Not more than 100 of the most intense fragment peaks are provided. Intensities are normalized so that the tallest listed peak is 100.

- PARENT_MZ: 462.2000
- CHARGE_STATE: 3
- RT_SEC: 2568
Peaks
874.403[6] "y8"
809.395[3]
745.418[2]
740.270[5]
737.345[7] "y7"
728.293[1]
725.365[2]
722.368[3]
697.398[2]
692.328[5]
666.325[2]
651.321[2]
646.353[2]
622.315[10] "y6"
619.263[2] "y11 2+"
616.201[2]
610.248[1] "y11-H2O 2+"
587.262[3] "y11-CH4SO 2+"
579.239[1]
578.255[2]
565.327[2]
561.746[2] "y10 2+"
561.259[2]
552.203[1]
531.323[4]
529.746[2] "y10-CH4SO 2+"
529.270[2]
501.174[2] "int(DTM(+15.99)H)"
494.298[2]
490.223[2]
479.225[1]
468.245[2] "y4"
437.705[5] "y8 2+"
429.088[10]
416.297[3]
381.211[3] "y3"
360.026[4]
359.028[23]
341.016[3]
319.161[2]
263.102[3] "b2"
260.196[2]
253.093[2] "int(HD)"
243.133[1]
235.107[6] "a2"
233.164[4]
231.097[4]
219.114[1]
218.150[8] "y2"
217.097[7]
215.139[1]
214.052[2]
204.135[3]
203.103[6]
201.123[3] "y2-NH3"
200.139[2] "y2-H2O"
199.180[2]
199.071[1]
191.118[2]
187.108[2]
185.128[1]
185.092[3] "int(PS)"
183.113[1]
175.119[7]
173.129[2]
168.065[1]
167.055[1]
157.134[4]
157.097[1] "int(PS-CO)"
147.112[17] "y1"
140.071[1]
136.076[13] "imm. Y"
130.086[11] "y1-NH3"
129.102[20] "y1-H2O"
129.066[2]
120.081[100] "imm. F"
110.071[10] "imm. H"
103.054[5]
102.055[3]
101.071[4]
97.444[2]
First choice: FDTM(+15.99)HDGPSYAK
Assignment confidence: 99%
Modifications: oxidation on M4
Formula: C60H85N15O21S
Cleavages seen: 9 of 11
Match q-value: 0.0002
Protein's organism: Mus musculus
Precursor neutral mass: 1383.578 Da
Residues whose order the peaks leave open: T3-M4, G7-P8

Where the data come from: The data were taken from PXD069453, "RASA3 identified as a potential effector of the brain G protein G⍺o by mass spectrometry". Organism of origin: Mus musculus. The study asks whether activated Gαo directly binds effector proteins in the brain. Gαo complexes were immunopurified from mouse brain lysates pretreated with GDP or GTPγS, with control IgG immunoprecipitations as negative controls, in triplicate, and analysed by LC-MS/MS to find proteins enriched with active Gαo. The sample: material: whole brain lysate immunoprecipitate; treatment: anti-Gαo IP, GTPγS; dose: 100 µM nucleotide; extract: gel plug in-gel tryptic digest. The peptides come from proteins digested with trypsin. Mass spectrometer Q Exactive Plus, fragmentation HCD.